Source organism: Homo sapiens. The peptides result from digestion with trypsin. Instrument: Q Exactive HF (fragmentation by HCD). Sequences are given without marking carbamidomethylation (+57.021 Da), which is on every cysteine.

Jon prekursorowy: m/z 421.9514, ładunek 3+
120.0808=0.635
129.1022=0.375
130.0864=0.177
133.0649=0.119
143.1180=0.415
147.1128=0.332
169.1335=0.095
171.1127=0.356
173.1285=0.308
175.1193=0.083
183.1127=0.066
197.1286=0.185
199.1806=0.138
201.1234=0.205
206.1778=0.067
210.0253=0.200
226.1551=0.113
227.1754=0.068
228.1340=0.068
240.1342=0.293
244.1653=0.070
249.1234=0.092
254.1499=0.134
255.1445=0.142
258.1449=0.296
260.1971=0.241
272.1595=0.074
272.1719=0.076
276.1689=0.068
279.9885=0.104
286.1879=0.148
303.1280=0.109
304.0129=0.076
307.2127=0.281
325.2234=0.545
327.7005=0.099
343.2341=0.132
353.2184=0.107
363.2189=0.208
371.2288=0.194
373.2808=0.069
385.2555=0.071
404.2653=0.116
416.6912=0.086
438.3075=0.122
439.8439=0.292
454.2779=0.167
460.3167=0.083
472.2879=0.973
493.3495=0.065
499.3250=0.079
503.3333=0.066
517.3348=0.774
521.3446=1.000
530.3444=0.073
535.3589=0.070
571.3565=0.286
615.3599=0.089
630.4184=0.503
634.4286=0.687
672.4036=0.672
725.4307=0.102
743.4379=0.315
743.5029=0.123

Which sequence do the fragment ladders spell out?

The uncharged mass of the precursor at m/z 421.9514 (3+) is 1262.832 Da.

y-ion series, C-terminus onward, starting at 19.018 (water plus a proton):
y1 147.1128: +128.0950 = K
y2 260.1971: +113.0843 = L/I
y3 373.2808: +113.0837 = L/I
y4 460.3167: +87.0359 = S
y5 517.3348: +57.0181 = G
y6 630.4184: +113.0836 = L/I
y7 743.5029: +113.0845 = L/I
What remains between the final y ion and the whole peptide (MH+)? 520.34 = a gap, not read here

b ions in order from the N-terminus, measured from a proton (1.007):
b2 226.1551: +225.1478 = a gap (could be K + P, in either order)
b3 325.2234: +99.0683 = V
b5 521.3446: +196.1212 = a gap (could be P + V, in either order)
b6 634.4286: +113.0840 = L/I

What the steps support is <gap 225.1478>V<gap 196.1212>LLGSLLK; they leave the rest open. Mass does not tell L from I, so L stands for either.

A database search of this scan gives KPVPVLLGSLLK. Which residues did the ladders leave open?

The gap of 225.1478 is KP, calculated 225.148.
The gap of 196.1212 is PV, calculated 196.121.
Its calculated mass is 1262.833 Da, and the precursor gives 1262.832.

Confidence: high
Assignments: y_1-18 129.1022, y_1-17 130.0864, y_1 147.1128, b_2 226.1551, internal LGS-18 240.1342, internal LGS 258.1449, y_2 260.1971, b_3-18 307.2127, b_3 325.2234, internal LLGS 371.2288, y_3 373.2808, b_4-18 404.2653, y_4 460.3167, a_5 493.3495, y_5-18 499.3250, b_5-18 503.3333, y_5 517.3348, b_5 521.3446, y_6 630.4184, b_6 634.4286, y_7 743.5029